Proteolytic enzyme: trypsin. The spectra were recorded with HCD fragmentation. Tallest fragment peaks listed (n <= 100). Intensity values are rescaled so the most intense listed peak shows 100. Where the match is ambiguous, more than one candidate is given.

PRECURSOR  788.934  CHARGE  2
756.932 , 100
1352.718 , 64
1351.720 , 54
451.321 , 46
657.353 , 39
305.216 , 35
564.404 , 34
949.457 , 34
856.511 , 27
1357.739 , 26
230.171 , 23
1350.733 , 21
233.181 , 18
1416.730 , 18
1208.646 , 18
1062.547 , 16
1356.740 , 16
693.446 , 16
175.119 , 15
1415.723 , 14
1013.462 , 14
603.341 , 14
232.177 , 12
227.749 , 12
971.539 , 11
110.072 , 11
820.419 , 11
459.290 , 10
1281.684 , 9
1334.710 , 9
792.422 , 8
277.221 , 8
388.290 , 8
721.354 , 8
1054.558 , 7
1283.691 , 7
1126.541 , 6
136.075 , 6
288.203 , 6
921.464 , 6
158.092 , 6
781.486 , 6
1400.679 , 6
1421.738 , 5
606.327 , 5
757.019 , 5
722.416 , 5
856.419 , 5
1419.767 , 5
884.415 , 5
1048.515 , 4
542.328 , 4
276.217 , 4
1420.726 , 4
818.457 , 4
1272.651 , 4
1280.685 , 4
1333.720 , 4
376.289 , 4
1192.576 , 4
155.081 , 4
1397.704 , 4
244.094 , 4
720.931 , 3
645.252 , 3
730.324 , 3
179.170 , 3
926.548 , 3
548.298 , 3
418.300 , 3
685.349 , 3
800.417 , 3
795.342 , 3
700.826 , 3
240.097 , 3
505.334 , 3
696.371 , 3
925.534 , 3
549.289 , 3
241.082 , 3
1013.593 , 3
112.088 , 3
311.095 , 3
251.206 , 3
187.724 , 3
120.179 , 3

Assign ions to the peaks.
451.321	y1
564.404	y2
693.446	y3
856.511	y4
971.539	y5
459.290	b2
606.327	b3
721.354	b4
884.415	b5
1013.462	b6
1126.541	b7
542.328	b3-CH4SO
657.353	b4-CH4SO
820.419	b5-CH4SO
949.457	b6-CH4SO
1062.547	b7-CH4SO
856.419	a5
756.932	parent-CH4SO++
136.075	immonium Y
305.216	cleaved tag

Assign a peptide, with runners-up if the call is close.
[TMTpro]-PGM[Oxidation]DYELK[TMTpro], 0.99